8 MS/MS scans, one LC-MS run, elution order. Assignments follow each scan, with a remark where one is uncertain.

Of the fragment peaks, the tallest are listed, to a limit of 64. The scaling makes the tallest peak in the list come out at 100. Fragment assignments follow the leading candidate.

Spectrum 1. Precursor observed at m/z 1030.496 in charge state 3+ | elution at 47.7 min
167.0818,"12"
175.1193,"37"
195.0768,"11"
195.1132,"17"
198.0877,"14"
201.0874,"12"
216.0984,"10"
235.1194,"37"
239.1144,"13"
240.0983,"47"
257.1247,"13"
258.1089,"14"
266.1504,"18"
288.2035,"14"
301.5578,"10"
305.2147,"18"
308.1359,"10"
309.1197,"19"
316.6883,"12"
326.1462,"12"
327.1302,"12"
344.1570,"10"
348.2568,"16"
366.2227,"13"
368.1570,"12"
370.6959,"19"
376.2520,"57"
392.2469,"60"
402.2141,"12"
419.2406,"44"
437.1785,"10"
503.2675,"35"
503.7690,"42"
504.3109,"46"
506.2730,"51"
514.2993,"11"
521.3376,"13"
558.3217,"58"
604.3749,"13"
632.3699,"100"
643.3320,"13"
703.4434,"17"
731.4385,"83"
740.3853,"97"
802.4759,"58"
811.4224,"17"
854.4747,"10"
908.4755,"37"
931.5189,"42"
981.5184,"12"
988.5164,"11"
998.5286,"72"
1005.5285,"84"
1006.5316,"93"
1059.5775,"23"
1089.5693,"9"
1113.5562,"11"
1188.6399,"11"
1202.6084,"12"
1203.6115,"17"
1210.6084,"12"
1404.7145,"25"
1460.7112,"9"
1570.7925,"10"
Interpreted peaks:
| m/z | ion |
|---|---|
| 175.1193 | y1+ |
| 195.1132 | PP internal |
| 198.0877 | QS-H2O internal |
| 201.0874 | AE internal |
| 216.0984 | QS internal |
| 235.1194 | PH internal |
| 240.0983 | EQ-H2O internal |
| 257.1247 | QQ internal |
| 258.1089 | EQ internal |
| 266.1504 | PPA internal |
| 305.2147 | cleaved tag |
| 326.1462 | QQS-H2O internal |
| 344.1570 | QQS internal |
| 348.2568 | a1+ |
| 370.6959 | y6++ |
| 376.2520 | b1+ |
| 402.2141 | y3-NH3+ |
| 419.2406 | y3+ |
| 503.2675 | y9++ |
| 503.7690 | y9++ iso1 |
| 504.3109 | b2+ |
| 506.2730 | y4+ |
| 604.3749 | a3+ |
| 632.3699 | b3+ |
| 643.3320 | y5+ |
| 703.4434 | a4+ |
| 731.4385 | b4+ |
| 740.3853 | y6+ |
| 802.4759 | b5+ |
| 811.4224 | y7+ |
| 908.4755 | y8+ |
| 931.5189 | b6+ |
| 1005.5285 | y9+ |
| 1006.5316 | y9+ iso1 |
| 1059.5775 | b7+ |
| 1202.6084 | y12-H3PO4+ |
| 1203.6115 | y12-H3PO4+ iso1 |
Hits:
1. (+304.21)-AQQVAEQQSQQEQGGT(+79.97)PPAPHSPFR selected as M+2: more likely than not, 80%
2. (+304.21)-AQQVAEQQS(+79.97)QQEQGGTPPAPHSPFR selected as M+2: less likely, 15%
The fragments leave the site open.
Taxon: Mus musculus

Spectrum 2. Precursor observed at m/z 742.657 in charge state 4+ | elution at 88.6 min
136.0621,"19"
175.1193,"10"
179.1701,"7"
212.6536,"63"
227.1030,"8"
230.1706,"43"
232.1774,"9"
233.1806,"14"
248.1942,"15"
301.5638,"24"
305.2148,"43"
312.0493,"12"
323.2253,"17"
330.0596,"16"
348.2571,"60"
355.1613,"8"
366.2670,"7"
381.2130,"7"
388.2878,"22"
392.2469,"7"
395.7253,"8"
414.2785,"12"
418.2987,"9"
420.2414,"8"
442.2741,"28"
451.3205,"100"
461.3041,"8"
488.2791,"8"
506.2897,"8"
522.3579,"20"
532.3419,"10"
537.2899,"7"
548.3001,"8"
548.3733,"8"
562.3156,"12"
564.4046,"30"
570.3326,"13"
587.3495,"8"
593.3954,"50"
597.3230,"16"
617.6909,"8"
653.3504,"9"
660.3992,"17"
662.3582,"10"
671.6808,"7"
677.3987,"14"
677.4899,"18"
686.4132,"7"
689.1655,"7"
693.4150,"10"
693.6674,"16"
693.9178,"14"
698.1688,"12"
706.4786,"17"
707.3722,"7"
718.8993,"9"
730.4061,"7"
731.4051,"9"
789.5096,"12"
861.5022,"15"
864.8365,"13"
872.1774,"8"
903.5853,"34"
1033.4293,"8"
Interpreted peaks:
| m/z | ion |
|---|---|
| 305.2148 | cleaved tag |
| 414.2785 | a1+ |
| 442.2741 | b1+ |
| 451.3205 | y1+ |
| 564.4046 | y2+ |
| 570.3326 | b2+ |
| 677.4899 | y3+ |
| 789.5096 | y8++ |
| 903.5853 | y5+ |
Hits:
1. (+304.21)-HQS(+79.97)TRS(+79.97)LDIK(+304.21)EPEILK(+304.21) selected as M+1: less likely, 30%
2. (+304.21)-HQS(+79.97)T(+79.97)RSLDIK(+304.21)EPEILK(+304.21) selected as M+1: less likely, 25%
3. (+304.21)-HQST(+79.97)RS(+79.97)LDIK(+304.21)EPEILK(+304.21) selected as M+1: less likely, 25%
4. something unlisted: less likely, 20%
The fragments leave the site open.
Taxon: Mus musculus

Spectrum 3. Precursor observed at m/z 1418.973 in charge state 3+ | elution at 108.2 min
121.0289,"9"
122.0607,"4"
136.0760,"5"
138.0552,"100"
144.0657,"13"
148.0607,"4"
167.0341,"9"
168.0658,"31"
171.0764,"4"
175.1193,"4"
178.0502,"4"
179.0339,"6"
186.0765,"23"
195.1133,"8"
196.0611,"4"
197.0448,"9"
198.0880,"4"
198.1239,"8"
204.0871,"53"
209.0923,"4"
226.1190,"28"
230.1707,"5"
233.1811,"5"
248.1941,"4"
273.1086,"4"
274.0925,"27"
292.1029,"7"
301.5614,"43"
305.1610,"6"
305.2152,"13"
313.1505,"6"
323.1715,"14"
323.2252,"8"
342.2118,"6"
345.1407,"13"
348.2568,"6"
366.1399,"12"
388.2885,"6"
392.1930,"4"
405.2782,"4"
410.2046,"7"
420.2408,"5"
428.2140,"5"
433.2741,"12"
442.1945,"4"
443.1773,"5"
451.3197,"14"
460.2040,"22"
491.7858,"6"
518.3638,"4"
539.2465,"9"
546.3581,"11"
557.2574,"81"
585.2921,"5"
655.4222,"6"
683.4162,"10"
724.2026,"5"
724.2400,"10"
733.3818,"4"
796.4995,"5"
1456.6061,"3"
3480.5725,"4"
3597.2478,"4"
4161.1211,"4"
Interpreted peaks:
| m/z | ion |
|---|---|
| 148.0607 | y1+ |
| 305.2152 | cleaved tag |
| 313.1505 | PQS internal |
| 323.1715 | QPP internal |
| 342.2118 | b3++ |
| 345.1407 | y3-H2O+ |
| 405.2782 | a1+ |
| 410.2046 | PPQS internal |
| 433.2741 | b1+ |
| 442.1945 | y4-H2O+ |
| 443.1773 | y4-NH3+ |
| 460.2040 | y4+ |
| 491.7858 | b6++ |
| 518.3638 | a2+ |
| 539.2465 | y5-H2O+ |
| 546.3581 | b2+ |
| 557.2574 | y5+ |
| 655.4222 | a3+ |
| 683.4162 | b3+ |
| 796.4995 | b4+ |
Hits:
1. (+304.21)-QLHIEGAS(+79.97)LELS(+79.97)DDDTESK(+304.21)TSDVN(+0.98)DTQPPQSE: less likely, 20%
2. (+304.21)-QLHIEGAS(+79.97)LELS(+79.97)DDDTESK(+304.21)TSDVNDTQPPQSE selected as M+1: less likely, 5%
3. (+304.21)-QLHIEGAS(+79.97)LELSDDDTESK(+304.21)TS(+79.97)DVNDTQPPQSE selected as M+1: less likely, 5%
4. (+304.21)-QLHIEGASLELSDDDTES(+79.97)K(+304.21)TS(+79.97)DVNDTQPPQSE selected as M+1: less likely, 5%
5. something unlisted: more likely than not, 65%

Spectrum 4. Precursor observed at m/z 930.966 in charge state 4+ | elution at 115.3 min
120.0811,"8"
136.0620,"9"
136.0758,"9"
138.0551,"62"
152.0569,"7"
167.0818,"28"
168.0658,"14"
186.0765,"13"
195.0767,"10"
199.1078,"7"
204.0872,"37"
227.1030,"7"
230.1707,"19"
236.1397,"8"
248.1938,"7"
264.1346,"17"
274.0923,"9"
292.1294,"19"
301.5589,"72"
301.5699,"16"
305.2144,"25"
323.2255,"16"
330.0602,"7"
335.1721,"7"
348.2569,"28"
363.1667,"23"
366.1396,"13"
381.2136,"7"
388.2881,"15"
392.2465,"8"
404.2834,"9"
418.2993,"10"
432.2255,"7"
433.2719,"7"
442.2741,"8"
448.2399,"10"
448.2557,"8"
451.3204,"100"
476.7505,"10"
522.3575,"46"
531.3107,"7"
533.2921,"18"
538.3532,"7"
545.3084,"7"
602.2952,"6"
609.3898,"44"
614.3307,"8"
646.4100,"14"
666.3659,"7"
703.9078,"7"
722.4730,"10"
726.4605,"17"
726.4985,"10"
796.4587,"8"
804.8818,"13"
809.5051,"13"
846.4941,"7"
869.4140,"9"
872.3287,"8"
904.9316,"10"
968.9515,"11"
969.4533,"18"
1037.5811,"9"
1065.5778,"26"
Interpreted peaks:
| m/z | ion |
|---|---|
| 305.2144 | cleaved tag |
| 442.2741 | b1+ |
| 448.2399 | b6++ |
| 451.3204 | y1+ |
| 476.7505 | b7++ |
| 522.3575 | y2+ |
| 533.2921 | b8++ |
| 609.3898 | y3+ |
| 666.3659 | b3+ |
| 722.4730 | y4+ |
| 804.8818 | b13++ |
| 809.5051 | y5+ |
| 968.9515 | b16++ |
| 969.4533 | b16++ iso1 |
| 1037.5811 | a8+ |
| 1065.5778 | b8+ |
Hits:
1. (+304.21)-HSHTAGGLPESDDQAELPS(+79.97)PPALSMSLSAK(+304.21) selected as M+2: more likely than not, 65%
2. (+304.21)-HSHTAGGLPESDDQAELPSPPALS(+79.97)MSLSAK(+304.21) selected as M+2: less likely, 20%
3. something unlisted: less likely, 15%
The fragments leave the site open.
Taxon: Mus musculus

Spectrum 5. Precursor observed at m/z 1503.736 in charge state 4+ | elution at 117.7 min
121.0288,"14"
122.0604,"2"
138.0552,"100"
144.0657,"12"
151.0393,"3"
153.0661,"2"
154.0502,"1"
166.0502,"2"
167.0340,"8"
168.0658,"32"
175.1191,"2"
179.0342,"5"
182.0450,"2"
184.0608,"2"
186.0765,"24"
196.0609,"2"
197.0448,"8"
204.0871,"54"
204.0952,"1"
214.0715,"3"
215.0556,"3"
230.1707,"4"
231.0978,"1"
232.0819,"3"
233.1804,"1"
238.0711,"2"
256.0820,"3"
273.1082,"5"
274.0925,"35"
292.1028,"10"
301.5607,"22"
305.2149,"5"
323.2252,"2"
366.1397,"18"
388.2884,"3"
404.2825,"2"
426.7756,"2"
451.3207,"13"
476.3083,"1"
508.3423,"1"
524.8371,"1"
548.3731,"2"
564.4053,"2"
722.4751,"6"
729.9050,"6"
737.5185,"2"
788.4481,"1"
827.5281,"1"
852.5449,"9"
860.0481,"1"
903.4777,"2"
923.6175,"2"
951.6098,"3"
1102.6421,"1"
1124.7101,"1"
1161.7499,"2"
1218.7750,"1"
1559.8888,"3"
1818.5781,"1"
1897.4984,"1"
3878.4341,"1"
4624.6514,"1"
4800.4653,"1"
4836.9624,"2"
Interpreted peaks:
| m/z | ion |
|---|---|
| 305.2149 | cleaved tag |
| 426.7756 | b2++ |
| 451.3207 | y1+ |
| 476.3083 | b3++ |
| 524.8371 | b4++ |
| 564.4053 | y2+ |
| 722.4751 | y4+ |
| 737.5185 | b1+ |
| 852.5449 | b2+ |
| 923.6175 | a3+ |
| 951.6098 | b3+ |
| 1161.7499 | b5+ |
| 1218.7750 | b6+ |
| 1559.8888 | b9+ |
Hits:
1. (+304.21)-K(+304.21)DVPLGPEDPK(+304.21)EEDGS(+79.97)FDYSDEDNK(+304.21)PLQGS(+79.97)QTS(+79.97)LDGTIK(+304.21): less likely, 5%
2. (+304.21)-K(+304.21)DVPLGPEDPK(+304.21)EEDGSFDYS(+79.97)DEDNK(+304.21)PLQGS(+79.97)QTS(+79.97)LDGTIK(+304.21): less likely, 5%
3. (+304.21)-K(+304.21)DVPLGPEDPK(+304.21)EEDGS(+79.97)FDYS(+79.97)DEDNK(+304.21)PLQGSQTS(+79.97)LDGTIK(+304.21): less likely, 5%
4. (+304.21)-K(+304.21)DVPLGPEDPK(+304.21)EEDGS(+79.97)FDYSDEDNK(+304.21)PLQGSQT(+79.97)S(+79.97)LDGTIK(+304.21): less likely, 5%
5. something unlisted: more likely than not, 80%
The fragments leave the site open.

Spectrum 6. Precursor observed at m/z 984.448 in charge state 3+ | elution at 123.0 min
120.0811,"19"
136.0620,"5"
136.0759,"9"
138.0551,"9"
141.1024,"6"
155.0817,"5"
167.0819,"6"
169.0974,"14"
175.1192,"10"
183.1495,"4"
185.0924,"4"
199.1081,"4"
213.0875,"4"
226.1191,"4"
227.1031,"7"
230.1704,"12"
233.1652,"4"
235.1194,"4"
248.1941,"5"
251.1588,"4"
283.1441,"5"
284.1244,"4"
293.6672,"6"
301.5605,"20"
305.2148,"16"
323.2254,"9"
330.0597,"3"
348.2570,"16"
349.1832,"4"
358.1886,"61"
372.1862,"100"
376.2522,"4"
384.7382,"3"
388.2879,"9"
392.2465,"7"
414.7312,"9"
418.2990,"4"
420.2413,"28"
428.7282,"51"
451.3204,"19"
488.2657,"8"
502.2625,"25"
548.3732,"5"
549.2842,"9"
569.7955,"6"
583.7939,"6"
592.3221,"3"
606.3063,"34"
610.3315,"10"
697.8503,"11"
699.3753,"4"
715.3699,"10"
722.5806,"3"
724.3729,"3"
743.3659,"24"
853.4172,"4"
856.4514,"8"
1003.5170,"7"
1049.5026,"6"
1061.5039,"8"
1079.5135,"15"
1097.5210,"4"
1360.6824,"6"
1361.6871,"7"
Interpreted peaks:
| m/z | ion |
|---|---|
| 120.0811 | imm F |
| 136.0759 | imm Y |
| 141.1024 | PA-CO internal |
| 169.0974 | PA internal |
| 175.1192 | y1+ |
| 185.0924 | DP-CO internal |
| 199.1081 | PE-CO internal |
| 213.0875 | DP internal |
| 227.1031 | PE internal |
| 284.1244 | DPA internal |
| 305.2148 | cleaved tag |
| 372.1862 | b4++ |
| 392.2465 | a1+ |
| 420.2413 | b1+ |
| 428.7282 | b5++ |
| 502.2625 | b6++ |
| 549.2842 | b2+ |
| 583.7939 | b7++ |
| 606.3063 | b3+ |
| 697.8503 | b9++ |
| 715.3699 | a4+ |
| 743.3659 | b4+ |
| 856.4514 | b5+ |
| 1003.5170 | b6+ |
Hits:
1. (+304.21)-DEGHLFYIDPAIPEENPS(+79.97)LS(+79.97)SR selected as M+1: less likely, 25%
2. (+304.21)-DEGHLFYIDPAIPEENPS(+79.97)LSS(+79.97)R selected as M+1: less likely, 25%
3. (+304.21)-DEGHLFYIDPAIPEENPSLS(+79.97)S(+79.97)R selected as M+1: less likely, 25%
4. (+304.21)-DEGHLFY(+79.97)IDPAIPEENPS(+79.97)LSSR selected as M+1: less likely, 10%
5. something unlisted: less likely, 15%
The fragments leave the site open.
Taxon: Mus musculus

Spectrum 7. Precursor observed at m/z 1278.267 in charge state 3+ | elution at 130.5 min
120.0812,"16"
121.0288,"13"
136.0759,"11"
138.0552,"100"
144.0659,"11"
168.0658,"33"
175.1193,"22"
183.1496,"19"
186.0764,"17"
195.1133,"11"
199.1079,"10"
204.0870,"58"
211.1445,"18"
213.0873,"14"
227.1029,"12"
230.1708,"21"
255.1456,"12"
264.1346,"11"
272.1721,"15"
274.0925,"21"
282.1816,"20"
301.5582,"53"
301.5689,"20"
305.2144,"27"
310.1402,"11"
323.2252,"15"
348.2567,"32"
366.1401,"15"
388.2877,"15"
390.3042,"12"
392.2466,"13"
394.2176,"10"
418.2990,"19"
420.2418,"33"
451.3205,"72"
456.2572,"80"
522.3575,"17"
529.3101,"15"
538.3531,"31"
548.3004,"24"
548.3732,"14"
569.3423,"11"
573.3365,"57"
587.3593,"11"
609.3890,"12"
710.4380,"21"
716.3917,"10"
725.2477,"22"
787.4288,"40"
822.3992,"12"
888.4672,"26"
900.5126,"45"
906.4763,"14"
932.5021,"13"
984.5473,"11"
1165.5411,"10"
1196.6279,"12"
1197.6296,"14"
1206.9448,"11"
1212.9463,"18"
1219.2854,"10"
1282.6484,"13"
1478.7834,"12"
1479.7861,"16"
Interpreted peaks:
| m/z | ion |
|---|---|
| 120.0812 | imm F |
| 175.1193 | y1+ |
| 255.1456 | y2-NH3+ |
| 272.1721 | y2+ |
| 305.2144 | cleaved tag |
| 573.3365 | y5+ |
| 587.3593 | b3-H2O+ |
| 888.4672 | b5-H2O+ |
| 906.4763 | b5+ |
| 1478.7834 | y14+ |
| 1479.7861 | y14+ iso1 |
Hits:
1. (+304.21)-RGSWDS(+79.97)LPDTSST(+79.97)DRLDSVSIGSFLDTVTPR selected as M+1: less likely, 10%
2. (+304.21)-RGSWDS(+79.97)LPDTS(+79.97)STDRLDSVSIGSFLDTVTPR selected as M+1: less likely, 10%
3. (+304.21)-RGSWDS(+79.97)LPDT(+79.97)SSTDRLDSVSIGSFLDTVTPR selected as M+1: less likely, 5%
4. (+304.21)-RGSWDS(+79.97)LPDTSS(+79.97)TDRLDSVSIGSFLDTVTPR selected as M+1: less likely, 5%
5. something unlisted: more likely than not, 70%
The fragments leave the site open.

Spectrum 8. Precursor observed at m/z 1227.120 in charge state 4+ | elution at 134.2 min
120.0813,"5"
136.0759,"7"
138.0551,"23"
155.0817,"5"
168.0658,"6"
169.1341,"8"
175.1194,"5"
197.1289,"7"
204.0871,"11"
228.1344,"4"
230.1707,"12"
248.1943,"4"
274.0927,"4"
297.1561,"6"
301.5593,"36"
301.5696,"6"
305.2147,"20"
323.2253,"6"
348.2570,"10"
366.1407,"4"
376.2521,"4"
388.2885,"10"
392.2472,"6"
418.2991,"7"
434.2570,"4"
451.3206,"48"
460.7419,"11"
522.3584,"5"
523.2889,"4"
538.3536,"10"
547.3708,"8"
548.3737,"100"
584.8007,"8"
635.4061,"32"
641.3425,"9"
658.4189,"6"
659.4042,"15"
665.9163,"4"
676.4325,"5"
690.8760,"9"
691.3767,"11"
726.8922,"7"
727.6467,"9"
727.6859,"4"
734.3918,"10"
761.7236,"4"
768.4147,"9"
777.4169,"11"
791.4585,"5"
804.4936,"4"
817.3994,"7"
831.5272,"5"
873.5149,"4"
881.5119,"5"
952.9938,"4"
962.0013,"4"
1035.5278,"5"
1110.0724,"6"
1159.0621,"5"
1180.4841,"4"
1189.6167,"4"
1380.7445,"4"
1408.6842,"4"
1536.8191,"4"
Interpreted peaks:
| m/z | ion |
|---|---|
| 155.0817 | PG internal |
| 228.1344 | IN internal |
| 297.1561 | PAQ internal |
| 305.2147 | cleaved tag |
| 418.2991 | b1+ |
| 451.3206 | y1+ |
| 548.3737 | y2+ |
| 658.4189 | b3-NH3+ |
| 659.4042 | y3-NH3+ |
| 676.4325 | y3+ |
| 691.3767 | b9-H3PO4++ |
| 726.8922 | b10-H3PO4++ |
| 777.4169 | b11-H3PO4++ |
| 791.4585 | y4+ |
| 804.4936 | b4+ |
| 817.3994 | b11-H2O++ |
| 873.5149 | b5-H3PO4+ |
| 962.0013 | b15-H3PO4++ |
| 1035.5278 | y6+ |
| 1110.0724 | b18-H3PO4++ |
| 1159.0621 | b18++ |
| 1408.6842 | y10+ |
Hits:
1. (+304.21)-LRTES(+79.97)IEEHATPNSAPAQWPGVSSLINLLSSAQDEDQPK(+304.21) selected as M+1: more likely than not, 80%
2. (+304.21)-LRTESIEEHAT(+79.97)PNSAPAQWPGVSSLINLLSSAQDEDQPK(+304.21) selected as M+1: less likely, 10%
3. something unlisted: less likely, 10%
The fragments leave the site open.
Taxon: Mus musculus

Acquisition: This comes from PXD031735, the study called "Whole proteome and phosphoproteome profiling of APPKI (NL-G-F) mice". Sampled organism(s): Mus musculus. Conditions of this sample: material: brain. Proteins were subjected to digestion with trypsin. Setup: Q Exactive HF, HCD.